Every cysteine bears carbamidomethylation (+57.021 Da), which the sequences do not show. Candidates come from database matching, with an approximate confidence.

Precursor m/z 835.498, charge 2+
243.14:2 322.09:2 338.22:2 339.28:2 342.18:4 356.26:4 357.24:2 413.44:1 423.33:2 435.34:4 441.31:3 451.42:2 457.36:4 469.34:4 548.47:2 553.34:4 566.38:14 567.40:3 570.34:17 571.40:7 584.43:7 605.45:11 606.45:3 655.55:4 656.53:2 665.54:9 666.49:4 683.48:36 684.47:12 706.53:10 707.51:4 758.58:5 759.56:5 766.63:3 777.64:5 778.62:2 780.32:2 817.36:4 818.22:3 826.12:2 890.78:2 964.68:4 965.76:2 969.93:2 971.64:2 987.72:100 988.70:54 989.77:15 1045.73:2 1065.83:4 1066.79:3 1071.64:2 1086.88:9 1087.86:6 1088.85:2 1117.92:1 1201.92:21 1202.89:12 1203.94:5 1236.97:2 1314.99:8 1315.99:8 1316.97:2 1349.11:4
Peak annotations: 435.34 y3 | 548.47 y4 | 605.45 y5 | 706.53 y6 | 777.64 y7 | 987.72 y9 | 1086.88 y10 | 1201.92 y11 | 1314.99 y12 | 243.14 b2 | 356.26 b3 | 469.34 b4 | 584.43 b5 | 683.48 b6 | 964.68 b9 | 1065.83 b10 | 759.56 y7-H2O | 338.22 b3-H2O | 451.42 b4-H2O | 566.38 b5-H2O | 665.54 b6-H2O | 655.55 a6 | 606.45 y5 iso1 | 684.47 b6 iso1 | 707.51 y6 iso1 | 778.62 y7 iso1 | 965.76 b9 iso1 | 988.70 y9 iso1 | 1066.79 b10 iso1 | 1087.86 y10 iso1 | 1202.89 y11 iso1 | 1315.99 y12 iso1
Proposed sequence: EIIIDVPLATGLIFR
Conf.: 0.99
PTMs: none; Chemical formula: C79H132N18O21; Matched intensity: 76%; Bonds covered: 10 of 14; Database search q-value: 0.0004; Precursor neutral mass: 1668.981 Da

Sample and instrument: Material from Populus tremula x Populus alba was analysed. The study asks whether poplar LYM2 paralogs and PcLYM2-2 splice variants are made as proteins and bind chitin. Leaf protein extracts of soil-grown grey poplar were enriched on chitin magnetic beads, and the pull-downs were separated by SDS-PAGE, digested in-gel and analysed by LC-MS/MS; there is no control group. The sample: strain: INRA 717-1B4; material: leaf; extract: chitin bead affinity pull-down, SDS-PAGE gel slice in-gel tryptic digest. The protein sample was treated with trypsin for digestion. Mass spectrometer: LTQ Orbitrap Velos. The fragment scans are low resolution (about ±0.5 m/z).